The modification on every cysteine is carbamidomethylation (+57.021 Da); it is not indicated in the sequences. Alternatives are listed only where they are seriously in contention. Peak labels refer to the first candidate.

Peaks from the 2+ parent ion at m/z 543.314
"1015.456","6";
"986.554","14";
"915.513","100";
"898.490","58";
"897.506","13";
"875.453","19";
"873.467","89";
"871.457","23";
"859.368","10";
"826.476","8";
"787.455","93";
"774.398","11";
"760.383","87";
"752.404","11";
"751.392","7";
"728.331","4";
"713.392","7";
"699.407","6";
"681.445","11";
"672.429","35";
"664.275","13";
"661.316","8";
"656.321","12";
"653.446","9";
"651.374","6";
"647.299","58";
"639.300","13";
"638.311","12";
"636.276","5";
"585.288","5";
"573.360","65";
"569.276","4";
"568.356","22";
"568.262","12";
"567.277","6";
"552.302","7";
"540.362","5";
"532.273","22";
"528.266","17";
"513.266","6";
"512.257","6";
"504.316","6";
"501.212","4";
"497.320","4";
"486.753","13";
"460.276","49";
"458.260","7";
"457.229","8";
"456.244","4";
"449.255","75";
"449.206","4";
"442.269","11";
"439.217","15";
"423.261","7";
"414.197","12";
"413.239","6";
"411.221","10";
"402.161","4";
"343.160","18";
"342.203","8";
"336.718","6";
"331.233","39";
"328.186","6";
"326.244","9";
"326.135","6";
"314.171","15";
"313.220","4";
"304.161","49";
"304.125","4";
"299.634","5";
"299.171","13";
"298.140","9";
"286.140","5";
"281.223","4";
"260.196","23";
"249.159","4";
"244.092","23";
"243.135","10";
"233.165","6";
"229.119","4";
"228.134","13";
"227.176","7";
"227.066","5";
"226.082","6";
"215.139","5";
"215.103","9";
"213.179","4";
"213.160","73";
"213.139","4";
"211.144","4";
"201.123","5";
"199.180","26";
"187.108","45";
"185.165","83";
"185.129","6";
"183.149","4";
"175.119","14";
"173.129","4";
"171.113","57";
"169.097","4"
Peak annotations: 915.513: y8+, 787.455: y7+, 449.255: y8-H2O++, 573.360: y5+, 898.490: y8-NH3+, 171.113: b2+, 460.276: y4+, 331.233: y3+, 672.429: y6+, 260.196: y2+, 343.160: VQD internal, 314.171: IEA internal, 299.171: b3+, 897.506: y8-H2O+, 414.197: b4+, 442.269: y4-H2O+, 457.229: DVIE internal, 342.203: VIE internal, 458.260: y8++, 336.718: y6++, 513.266: b5+, 413.239: VIEA internal, 328.186: DVI internal, 456.244: QDVI internal
Best hit: AVQDVIEALK
Certainty: firm
Elemental formula: C48H84N12O16
Calculated monoisotopic mass: 1084.6128 Da
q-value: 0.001
From protein: Iron-sulfur cluster carrier protein (mrp, O66946)
Position in protein: 2-11
Observed mass: 1084.613 Da
Stretches of unproven order: A1-V2, L9-K10
Probable second peptide in the scan: VLIIDIDER, charge 2, m/z 543.31; its peaks: 175.119: y1+, 213.160: b2+, 304.161: y2+, 326.244: b3+, 532.273: y4+, 647.299: y5+, 760.383: y6+, 873.467: y7+, 986.554: y8+

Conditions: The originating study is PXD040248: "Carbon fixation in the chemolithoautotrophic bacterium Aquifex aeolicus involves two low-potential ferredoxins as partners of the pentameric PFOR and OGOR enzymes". This one is from Aquifex aeolicus. Digestion of the proteins employed trypsin. Instrument used: Q Exactive. Fragmentation used: HCD.